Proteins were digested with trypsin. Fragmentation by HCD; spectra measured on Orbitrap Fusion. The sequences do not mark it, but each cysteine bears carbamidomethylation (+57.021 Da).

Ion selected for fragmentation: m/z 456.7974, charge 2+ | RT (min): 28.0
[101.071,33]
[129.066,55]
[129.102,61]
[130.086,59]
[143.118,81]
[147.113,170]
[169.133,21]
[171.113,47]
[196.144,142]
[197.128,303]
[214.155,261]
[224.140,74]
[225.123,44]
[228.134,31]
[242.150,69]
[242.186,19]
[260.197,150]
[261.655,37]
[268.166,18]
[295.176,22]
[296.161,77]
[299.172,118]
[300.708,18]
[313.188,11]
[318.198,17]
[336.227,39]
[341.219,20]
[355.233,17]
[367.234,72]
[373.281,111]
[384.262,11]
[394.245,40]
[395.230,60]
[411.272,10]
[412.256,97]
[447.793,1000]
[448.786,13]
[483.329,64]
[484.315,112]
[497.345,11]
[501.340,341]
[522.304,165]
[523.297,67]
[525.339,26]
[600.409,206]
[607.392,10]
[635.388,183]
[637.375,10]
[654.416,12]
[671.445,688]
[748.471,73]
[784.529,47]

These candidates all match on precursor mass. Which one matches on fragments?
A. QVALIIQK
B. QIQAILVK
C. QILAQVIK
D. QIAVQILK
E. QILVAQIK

Candidate D: QIAVQILK. Looking at matched b and y ions, we get 7 for A, 5 for B, 7 for C, 12 for D and 8 for E.

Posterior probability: 99%
Fragment ions: 101.07 a1, 129.10 y1-H2O, 130.09 y1-NH3, 143.12 int(AV-CO), 147.11 y1, 171.11 int(AV), 214.16 a2, 224.14 b2-H2O, 225.12 b2-NH3, 228.13 int(VQ), 242.15 b2, 242.19 y2-H2O, 260.20 y2, 295.18 b3-H2O, 296.16 b3-NH3, 299.17 int(AVQ), 300.71 y5++, 313.19 b3, 336.23 y6++, 341.22 int(VQI), 355.23 int(QIL), 373.28 y3, 384.26 a4, 394.25 b4-H2O, 395.23 b4-NH3, 412.26 b4, 447.79 precursor-H2O++, 483.33 y4-H2O, 484.32 y4-NH3, 501.34 y4, 522.30 b5-H2O, 600.41 y5, 635.39 b6-H2O, 654.42 y6-NH3, 671.45 y6, 748.47 b7-H2O, 784.53 y7